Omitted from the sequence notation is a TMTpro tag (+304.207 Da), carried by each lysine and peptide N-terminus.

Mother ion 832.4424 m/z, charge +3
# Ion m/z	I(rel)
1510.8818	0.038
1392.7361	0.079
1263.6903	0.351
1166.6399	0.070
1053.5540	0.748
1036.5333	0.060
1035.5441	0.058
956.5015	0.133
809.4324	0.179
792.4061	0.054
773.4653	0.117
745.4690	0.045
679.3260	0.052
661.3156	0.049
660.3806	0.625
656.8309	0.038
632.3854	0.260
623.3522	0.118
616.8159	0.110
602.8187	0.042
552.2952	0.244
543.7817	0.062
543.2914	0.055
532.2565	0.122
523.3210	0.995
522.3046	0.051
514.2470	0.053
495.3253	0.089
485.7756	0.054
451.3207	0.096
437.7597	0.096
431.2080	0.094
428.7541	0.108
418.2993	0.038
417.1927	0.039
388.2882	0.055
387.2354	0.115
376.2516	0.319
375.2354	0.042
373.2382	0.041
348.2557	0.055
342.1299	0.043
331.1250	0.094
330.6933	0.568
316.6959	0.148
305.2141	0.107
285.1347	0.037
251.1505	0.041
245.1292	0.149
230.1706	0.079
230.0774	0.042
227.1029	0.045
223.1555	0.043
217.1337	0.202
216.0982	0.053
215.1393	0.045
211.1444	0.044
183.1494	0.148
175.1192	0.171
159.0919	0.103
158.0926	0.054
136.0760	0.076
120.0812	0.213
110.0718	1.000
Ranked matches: {"AFHITNDEPIPFWTFLSR": 0.99}
Modified residues: only the fixed ones
Chemical formula: C113[13C]7H172N26[15N]2O30
Calculated mass: 2494.2970 Da
Error: +3.4 ppm
Intensity explained: 92%
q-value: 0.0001
Protein: Sterol-4-alpha-carboxylate 3-dehydrogenase, decarboxylating (Nsdhl, Q9R1J0)
Position in protein: 253-270
Residues whose order the peaks leave open: N6-D7, L16-S17
Peak labels: immonium H at 110.0718 | b2 at 523.3210 | y8 at 1053.5540 | b3 at 660.3806 | b3++ at 330.6933 | y10 at 1263.6903 | b1 at 376.2516 | a3 at 632.3854 | b7++ at 552.2952 | immonium F at 120.0812 | int PF-CO at 217.1337 | y6 at 809.4324 | y1 at 175.1192 | int PF at 245.1292 | int PI-CO at 183.1494 | y7 at 956.5015 | int PFWT at 532.2565 | y5 at 623.3522 | b4 at 773.4653 | b4++ at 387.2354 | b8++ at 616.8159 | b5-H2O++ at 428.7541 | whole tag at 305.2141 | immonium W at 159.0919 | b5++ at 437.7597 | int TND at 331.1250 | int PFW at 431.2080 | a2 at 495.3253 | y11 at 1392.7361 | y9 at 1166.6399 | b7-NH3++ at 543.7817 | y8-NH3 at 1036.5333 | y8-H2O at 1035.5441 | a1 at 348.2557 | b7-H2O++ at 543.2914 | y1-NH3 at 158.0926 | y6-NH3 at 792.4061 | b6-H2O++ at 485.7756 | int TN at 216.0982 | int PFWTF at 679.3260 | y4 at 522.3046 | int EP at 227.1029 | int IT at 215.1393 | a4 at 745.4690 | int PI at 211.1444 | int HI-CO at 223.1555 | int DEP at 342.1299 | int ND at 230.0774 | y3 at 375.2354 | int HI at 251.1505 | b9-NH3++ at 656.8309 | int FH at 285.1347

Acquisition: Species sampled: Mus musculus. Recorded for this sample: run type: fraction series; material: liver; fraction: 15. Protein digestion was performed with trypsin. MS2 spectra: HCD, acquired on Orbitrap Exploris 480.